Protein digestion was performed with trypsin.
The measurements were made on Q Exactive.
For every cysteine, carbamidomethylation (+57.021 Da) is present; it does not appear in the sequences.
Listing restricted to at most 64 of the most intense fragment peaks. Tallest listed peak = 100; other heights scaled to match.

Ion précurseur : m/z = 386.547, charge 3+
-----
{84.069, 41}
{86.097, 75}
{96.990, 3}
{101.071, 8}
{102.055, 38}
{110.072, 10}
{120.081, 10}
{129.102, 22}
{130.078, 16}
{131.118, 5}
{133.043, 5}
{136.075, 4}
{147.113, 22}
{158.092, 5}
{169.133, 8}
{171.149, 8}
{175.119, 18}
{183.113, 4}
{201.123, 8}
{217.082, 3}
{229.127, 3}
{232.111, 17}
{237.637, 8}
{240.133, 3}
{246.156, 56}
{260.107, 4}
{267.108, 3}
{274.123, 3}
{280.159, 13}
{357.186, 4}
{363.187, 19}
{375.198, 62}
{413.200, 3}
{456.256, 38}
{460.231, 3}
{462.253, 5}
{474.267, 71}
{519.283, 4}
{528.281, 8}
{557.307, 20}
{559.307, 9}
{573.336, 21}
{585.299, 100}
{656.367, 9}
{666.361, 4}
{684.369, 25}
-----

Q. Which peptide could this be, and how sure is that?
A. RLDAEVVEAR
Confidence in the match: 99%
Lower-ranked matches: -

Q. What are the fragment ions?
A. y1 175.119 | y2 246.156 | y3 375.198 | y4 474.267 | y4^2 237.637 | y5 573.336 | b4 456.256 | b5 585.299 | b6 684.369 | y1-NH3 158.092 | y2-NH3 229.127 | y3-H2O 357.186 | b6-H2O 666.361 | a5 557.307 | immonium L/I 86.097 | immonium E 102.055

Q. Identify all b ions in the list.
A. b4, b5 and b6.

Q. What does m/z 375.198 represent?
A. m/z 375.198 = y3; the last 3 residues (EAR), charge 1+.

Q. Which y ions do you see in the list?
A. y1, y2, y3, y4 and y5.

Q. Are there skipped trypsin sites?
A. 1, C-terminal to R1.